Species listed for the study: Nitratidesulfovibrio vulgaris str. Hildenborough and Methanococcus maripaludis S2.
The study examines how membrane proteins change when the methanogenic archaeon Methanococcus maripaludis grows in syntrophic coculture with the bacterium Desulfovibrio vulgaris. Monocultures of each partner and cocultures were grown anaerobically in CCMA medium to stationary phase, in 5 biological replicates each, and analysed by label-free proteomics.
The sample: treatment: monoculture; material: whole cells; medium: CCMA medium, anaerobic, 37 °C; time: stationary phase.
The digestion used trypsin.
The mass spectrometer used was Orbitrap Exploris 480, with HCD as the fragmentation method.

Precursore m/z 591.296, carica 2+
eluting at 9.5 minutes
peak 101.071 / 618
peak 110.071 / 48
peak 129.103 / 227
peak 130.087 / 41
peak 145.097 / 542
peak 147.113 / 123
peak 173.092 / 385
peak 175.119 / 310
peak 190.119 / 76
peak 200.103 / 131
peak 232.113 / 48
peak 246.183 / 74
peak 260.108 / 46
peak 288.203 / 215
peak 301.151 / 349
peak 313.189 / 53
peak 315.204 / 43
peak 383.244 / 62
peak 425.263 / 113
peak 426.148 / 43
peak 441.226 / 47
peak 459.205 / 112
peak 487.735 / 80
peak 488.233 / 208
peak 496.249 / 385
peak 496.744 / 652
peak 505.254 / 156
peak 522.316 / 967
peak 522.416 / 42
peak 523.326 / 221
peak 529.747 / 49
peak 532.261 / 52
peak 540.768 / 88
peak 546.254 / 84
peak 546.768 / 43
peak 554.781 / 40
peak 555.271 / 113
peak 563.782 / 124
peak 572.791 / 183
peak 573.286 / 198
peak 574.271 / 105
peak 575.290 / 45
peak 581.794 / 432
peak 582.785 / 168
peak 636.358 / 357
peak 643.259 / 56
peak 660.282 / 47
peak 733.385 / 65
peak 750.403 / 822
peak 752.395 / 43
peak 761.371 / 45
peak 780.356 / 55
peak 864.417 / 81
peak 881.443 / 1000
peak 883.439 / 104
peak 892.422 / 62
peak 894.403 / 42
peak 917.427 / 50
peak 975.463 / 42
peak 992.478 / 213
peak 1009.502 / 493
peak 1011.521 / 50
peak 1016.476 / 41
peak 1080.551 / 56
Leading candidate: TAQMNNPHLR, probability 0.99
Chemical formula: C48H80N18O15S
Backbone bonds with an ion: 9 of 9
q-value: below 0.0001
From protein: Flagella accessory protein I (flaI, Q6LWN4)
Protein positions: 7-16
Species: Methanococcus maripaludis
Precursor neutral mass: 1180.577 Da
Peak annotations:
  101.071 Q immonium
  110.071 H immonium
  145.097 a2
  173.092 b2
  175.119 y1
  200.103 int(AQ)
  232.113 int(QM-CO)
  260.108 int(QM)
  288.203 y2
  301.151 b3
  425.263 y3
  441.226 y7^2
  496.744 y8-NH3^2
  505.254 y8^2
  522.316 y4
  532.261 y9-NH3^2
  540.768 y9^2
  582.785 parent-NH3^2
  636.358 y5
  643.259 b6-NH3
  660.282 b6
  750.403 y6
  864.417 y7-NH3
  881.443 y7
  992.478 y8-NH3
  1009.502 y8